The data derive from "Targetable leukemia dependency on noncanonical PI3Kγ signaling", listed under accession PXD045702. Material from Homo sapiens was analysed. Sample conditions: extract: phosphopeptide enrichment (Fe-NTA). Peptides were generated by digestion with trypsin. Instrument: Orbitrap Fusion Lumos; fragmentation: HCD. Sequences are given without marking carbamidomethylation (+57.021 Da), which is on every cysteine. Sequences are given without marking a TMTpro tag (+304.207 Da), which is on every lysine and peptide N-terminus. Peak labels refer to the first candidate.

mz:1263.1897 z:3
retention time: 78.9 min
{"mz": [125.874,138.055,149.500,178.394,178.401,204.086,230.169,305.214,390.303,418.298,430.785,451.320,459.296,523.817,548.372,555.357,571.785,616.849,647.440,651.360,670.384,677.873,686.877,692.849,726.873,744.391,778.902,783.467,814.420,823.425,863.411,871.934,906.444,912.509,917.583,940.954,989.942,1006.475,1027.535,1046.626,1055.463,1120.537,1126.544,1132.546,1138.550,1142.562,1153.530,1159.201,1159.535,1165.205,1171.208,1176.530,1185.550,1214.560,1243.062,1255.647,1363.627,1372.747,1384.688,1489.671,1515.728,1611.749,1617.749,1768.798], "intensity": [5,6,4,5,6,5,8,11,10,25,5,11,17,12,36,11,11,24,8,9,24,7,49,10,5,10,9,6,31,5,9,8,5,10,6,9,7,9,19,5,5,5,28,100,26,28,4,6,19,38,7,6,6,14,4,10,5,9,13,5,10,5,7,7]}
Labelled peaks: 686.877 y(11)-98^2+, 548.372 y(2), 1142.562 b(7), 418.298 b(1), 670.384 b(3), 616.849 y(9)^2+, 1027.535 b(6), 459.296 y(6)^2+, 1384.688 b(9), 523.817 y(7)^2+, 451.320 y(1), 305.214 tag ion, 555.357 b(2), 571.785 b(7)^2+, 912.509 b(5), 1515.728 b(10), 744.391 y(12)-98^2+, 1255.647 b(8), 390.303 a(1), 692.849 b(9)^2+, 1372.747 y(11)-98, 651.360 y(10)-98^2+, 863.411 y(14)-98^2+, 647.440 y(3), 917.583 y(6), 783.467 b(4), 430.785 y(5)^2+, 1046.626 y(7)
Rank 1: IHDLEDDLEMS(+79.97)S(+79.97)DAS(+79.97)DAS(+79.97)GEEGGRVPK
Certainty: highly likely, 95%
Alternative assignments: none
Mods: phosphorylation on S11, phosphorylation on S12, phosphorylation on S15 and phosphorylation on S18
Calculated mass: 3786.5308 Da
Precursor mass error: +4.3 ppm
Share of listed intensity explained: 49%
Bond coverage: 17 of 26
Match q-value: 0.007
Organism: Homo sapiens
Precursor neutral mass: 3786.547 Da